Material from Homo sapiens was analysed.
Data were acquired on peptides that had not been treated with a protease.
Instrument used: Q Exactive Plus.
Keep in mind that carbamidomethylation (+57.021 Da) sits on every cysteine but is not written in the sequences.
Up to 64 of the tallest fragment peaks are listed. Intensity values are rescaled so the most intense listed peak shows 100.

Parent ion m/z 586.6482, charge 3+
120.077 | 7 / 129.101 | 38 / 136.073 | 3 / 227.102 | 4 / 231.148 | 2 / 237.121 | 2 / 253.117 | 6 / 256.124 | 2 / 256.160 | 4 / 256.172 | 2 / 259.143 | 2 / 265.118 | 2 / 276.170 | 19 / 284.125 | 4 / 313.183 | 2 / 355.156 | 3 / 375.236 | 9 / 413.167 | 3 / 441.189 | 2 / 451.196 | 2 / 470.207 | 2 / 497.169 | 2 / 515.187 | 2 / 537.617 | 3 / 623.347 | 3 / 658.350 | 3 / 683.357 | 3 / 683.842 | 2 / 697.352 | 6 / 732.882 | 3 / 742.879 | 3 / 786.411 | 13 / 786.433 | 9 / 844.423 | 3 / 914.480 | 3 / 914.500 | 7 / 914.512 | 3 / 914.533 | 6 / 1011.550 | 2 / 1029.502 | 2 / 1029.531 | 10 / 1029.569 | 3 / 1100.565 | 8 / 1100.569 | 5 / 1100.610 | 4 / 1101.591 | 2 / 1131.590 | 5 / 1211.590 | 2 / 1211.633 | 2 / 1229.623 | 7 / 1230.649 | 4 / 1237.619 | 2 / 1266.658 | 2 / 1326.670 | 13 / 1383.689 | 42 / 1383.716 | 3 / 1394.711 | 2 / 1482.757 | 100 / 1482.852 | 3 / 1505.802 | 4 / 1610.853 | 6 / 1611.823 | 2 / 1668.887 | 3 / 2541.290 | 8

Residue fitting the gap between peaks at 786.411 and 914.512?
Observed difference: 128.101. Matching residue: lysine (K). Residue mass: 128.095.

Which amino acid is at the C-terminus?
The residue is alanine (A).

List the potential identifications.
FKVGPEADKYRLTYA (almost certain, 99%)

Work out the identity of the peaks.
1482.757 [y13], 1383.689 [y12], 276.170 [b2], 1326.670 [y11], 786.411 [y6], 1029.531 [y8], 375.236 [b3], 1229.623 [y10], 1610.853 [y14], 253.117 [y2], 1100.569 [y9], 284.125 [int(GPE)], 227.102 [int(PE)], 1505.802 [b13], 623.347 [y5], 683.357 [y12-H2O²⁺], 658.350 [b6], 413.167 [int(PEAD)], 844.423 [b8], 136.073 [imm Y], 914.512 [y7], 1668.887 [b14], 732.882 [y13-H2O²⁺], 259.143 [b2-NH3], 237.121 [int(TY-CO)], 683.842 [y12-NH3²⁺], 1211.590 [y10-H2O], 265.118 [int(TY)]

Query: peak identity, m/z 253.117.
The peak at m/z 253.117 is y2: the last 2 residues (YA), charge 1+.